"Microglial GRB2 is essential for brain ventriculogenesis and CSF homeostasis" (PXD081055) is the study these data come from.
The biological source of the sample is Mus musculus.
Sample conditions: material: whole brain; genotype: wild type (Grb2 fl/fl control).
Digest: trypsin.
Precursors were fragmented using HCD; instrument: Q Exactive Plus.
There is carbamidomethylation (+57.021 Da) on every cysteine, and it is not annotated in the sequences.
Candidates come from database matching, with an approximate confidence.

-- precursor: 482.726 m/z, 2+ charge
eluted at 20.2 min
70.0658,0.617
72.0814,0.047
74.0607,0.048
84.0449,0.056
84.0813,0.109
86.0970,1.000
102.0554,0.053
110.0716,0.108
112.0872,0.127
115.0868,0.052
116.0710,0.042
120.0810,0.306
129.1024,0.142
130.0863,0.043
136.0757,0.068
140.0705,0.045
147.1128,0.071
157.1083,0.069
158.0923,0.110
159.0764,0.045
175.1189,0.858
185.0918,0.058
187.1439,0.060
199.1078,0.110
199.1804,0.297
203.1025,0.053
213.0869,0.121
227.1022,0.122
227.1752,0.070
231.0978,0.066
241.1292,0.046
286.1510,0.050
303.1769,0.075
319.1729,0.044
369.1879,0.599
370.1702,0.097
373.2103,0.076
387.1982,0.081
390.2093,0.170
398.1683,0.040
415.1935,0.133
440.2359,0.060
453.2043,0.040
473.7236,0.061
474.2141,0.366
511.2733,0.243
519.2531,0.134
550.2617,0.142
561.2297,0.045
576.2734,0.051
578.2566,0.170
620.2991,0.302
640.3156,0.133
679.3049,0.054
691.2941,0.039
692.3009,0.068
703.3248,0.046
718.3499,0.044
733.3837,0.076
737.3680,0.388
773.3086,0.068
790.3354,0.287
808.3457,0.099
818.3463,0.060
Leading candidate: REEYPDR
Certainty: firm, 99%
Other possibilities: none close
Modified residues: none | Formula: C40H61N13O15 | Bonds covered: 5 of 6 | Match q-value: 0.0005 | Measured neutral mass: 963.437 Da | Termini: one end was not made by the enzyme | Order taken from the database: P5-D6
What each peak is: y1 +R 175.1189, y3 +PD 387.1982, y4 +Y 550.2617, y5 +E 679.3049, y6 +E 808.3457, b2 +RE 286.1510, b3 +E 415.1935, b4 +Y 578.2566, b6 +PD 790.3354, y1-H2O 157.1083, y1-NH3 158.0923, y3-H2O 369.1879, y3-NH3 370.1702, b3-NH3 398.1683, b4-NH3 561.2297, b6-NH3 773.3086, p-H2O^2+ 473.7236, p-NH3^2+ 474.2141, int. PD-CO 185.0918, int. PD 213.0869, imm. P 70.0658, imm. E-H2O 84.0449, imm. E 102.0554, imm. R-NH3 112.0872, imm. Y 136.0757